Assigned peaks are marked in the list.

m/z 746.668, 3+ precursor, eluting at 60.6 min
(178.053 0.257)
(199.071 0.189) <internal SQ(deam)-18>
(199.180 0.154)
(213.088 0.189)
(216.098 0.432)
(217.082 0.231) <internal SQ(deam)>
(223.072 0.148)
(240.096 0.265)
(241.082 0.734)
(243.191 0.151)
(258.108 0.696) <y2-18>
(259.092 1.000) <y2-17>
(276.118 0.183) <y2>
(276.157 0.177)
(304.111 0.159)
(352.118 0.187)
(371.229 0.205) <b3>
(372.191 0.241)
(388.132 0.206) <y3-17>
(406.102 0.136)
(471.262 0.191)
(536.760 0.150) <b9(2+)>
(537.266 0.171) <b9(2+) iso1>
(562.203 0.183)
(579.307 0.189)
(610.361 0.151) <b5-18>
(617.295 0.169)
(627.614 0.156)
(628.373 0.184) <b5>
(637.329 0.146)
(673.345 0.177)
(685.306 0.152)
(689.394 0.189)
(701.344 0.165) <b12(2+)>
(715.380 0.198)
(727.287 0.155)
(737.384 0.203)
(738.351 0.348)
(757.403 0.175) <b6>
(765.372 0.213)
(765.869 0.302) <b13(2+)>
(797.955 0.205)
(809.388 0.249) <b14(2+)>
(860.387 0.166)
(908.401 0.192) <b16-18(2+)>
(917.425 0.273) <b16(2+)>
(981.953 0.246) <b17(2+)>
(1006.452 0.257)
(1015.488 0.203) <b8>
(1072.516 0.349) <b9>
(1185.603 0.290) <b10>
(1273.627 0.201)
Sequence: KLEKEEEEGISQ(deam)ESSEEEQ
How sure: 75%
Alternatives: KLEKEEEEGISQESSEEEQ via the M+1 peak, probability 10%
Deamidation and a 13C precursor both add about 1 Da.
Neutral mass: 2236.982 Da

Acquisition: The study's record names Homo sapiens and Mus musculus. The proteins had been digested by trypsin. Instrument | Q Exactive.